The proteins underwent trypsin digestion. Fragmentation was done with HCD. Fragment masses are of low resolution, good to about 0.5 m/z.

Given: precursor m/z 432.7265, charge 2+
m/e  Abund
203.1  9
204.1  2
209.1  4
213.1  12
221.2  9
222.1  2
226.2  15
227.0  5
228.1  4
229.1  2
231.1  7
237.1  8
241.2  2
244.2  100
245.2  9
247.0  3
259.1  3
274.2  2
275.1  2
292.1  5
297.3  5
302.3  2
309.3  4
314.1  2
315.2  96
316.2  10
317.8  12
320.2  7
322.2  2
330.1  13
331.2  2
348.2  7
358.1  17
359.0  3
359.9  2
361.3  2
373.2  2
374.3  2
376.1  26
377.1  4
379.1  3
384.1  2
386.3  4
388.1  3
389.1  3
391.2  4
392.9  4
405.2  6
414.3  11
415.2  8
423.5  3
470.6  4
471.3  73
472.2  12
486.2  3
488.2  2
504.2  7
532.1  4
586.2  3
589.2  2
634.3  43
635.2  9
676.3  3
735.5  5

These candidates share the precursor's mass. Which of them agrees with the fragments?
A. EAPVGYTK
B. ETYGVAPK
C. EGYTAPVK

Best fit: B
Matched b and y fragment ions: 1 for A, 8 for B and 2 for C.

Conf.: very strong, 99%
Assigned peaks:
a2 203.1
b2-H2O 213.1
y2-H2O 226.2
b2 231.1
y2 244.2
y3 315.2
y6++ 317.8
b3-H2O 376.1
b3-H2O isotope 377.1
y4 414.3
y5 471.3
y5 isotope 472.2
y6 634.3
y6 isotope 635.2
y7 735.5